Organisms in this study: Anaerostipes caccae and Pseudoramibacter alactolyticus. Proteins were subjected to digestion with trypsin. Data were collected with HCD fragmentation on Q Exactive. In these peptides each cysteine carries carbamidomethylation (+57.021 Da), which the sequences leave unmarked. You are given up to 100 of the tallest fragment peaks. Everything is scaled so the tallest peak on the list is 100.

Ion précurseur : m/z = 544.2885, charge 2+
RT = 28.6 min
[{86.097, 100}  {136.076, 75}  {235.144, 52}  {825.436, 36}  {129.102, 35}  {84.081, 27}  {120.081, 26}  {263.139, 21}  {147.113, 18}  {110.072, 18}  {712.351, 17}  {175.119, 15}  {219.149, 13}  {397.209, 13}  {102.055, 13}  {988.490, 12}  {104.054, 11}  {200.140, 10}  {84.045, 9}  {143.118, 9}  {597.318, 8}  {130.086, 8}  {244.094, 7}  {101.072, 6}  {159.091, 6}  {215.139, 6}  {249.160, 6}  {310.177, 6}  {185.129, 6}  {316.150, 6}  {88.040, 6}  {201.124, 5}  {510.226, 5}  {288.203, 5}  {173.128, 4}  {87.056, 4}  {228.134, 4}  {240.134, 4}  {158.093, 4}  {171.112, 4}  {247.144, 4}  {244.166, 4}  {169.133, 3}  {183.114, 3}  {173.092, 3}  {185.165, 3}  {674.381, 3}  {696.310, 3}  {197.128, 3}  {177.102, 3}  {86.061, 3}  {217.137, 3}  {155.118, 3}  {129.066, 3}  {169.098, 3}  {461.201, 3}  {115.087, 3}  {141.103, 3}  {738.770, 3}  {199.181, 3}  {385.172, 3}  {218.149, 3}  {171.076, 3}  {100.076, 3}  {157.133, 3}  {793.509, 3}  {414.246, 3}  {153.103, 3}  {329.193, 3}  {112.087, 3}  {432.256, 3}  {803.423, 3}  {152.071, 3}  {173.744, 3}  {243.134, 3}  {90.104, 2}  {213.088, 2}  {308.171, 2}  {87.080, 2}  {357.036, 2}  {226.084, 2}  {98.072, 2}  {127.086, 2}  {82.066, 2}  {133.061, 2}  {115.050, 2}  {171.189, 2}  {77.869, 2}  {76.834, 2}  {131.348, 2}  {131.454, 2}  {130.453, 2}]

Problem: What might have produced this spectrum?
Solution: VYIDSLSYK
Est. probability: 0.99
Other candidates: none in contention

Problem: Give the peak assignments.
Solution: 147.113 [y1] | 310.177 [y2] | 397.209 [y3] | 597.318 [y5] | 712.351 [y6] | 825.436 [y7] | 988.490 [y8] | 263.139 [b2] | 129.102 [y1-H2O] | 130.086 [y1-NH3] | 235.144 [a2] | 173.128 [int(SL-CO)] | 183.114 [int(SL-H2O)] | 201.124 [int(SL)] | 316.150 [int(IDS)] | 84.081 [imm K-NH3] | 86.097 [imm L/I] | 88.040 [imm D] | 136.076 [imm Y]

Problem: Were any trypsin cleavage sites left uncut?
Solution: No.

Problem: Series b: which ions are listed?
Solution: b2.